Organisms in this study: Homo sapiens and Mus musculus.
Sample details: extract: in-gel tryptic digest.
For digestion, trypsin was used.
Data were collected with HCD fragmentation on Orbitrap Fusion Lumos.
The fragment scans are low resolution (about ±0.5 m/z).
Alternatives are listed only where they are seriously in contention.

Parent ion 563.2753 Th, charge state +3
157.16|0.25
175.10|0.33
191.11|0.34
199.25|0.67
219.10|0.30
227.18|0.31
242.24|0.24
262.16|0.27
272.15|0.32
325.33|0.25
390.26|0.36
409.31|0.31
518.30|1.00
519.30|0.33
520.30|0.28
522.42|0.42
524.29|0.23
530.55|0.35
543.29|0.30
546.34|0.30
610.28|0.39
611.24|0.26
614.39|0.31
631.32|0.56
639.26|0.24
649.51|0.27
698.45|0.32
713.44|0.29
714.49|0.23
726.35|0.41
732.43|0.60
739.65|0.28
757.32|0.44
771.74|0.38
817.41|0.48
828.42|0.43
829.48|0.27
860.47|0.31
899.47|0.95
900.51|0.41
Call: [+42.0106]-KYEM[+15.9949]FAQTLQQSR
Confidence in the match: high, 85%
Not ruled out: none
Mods: acetylation on the N-terminus and oxidation on M4 | Monoisotopic mass: 1686.8036 Da | Precursor error: +0.3 ppm | Bond coverage: 9 of 12 | Protein: Transitional endoplasmic reticulum ATPase (VCP, P55072) | Precursor neutral mass: 1686.804 Da | Residues whose order the peaks leave open: K1-M4
Ions assigned:
- y1-H2O, 157.16
- y1, 175.10
- y2, 262.16
- y3, 390.26
- y4, 518.30
- y4 isotope, 519.30
- b4, 610.28
- y5, 631.32
- y6, 732.43
- b5, 757.32
- b6, 828.42
- b6 isotope, 829.48
- y7, 860.47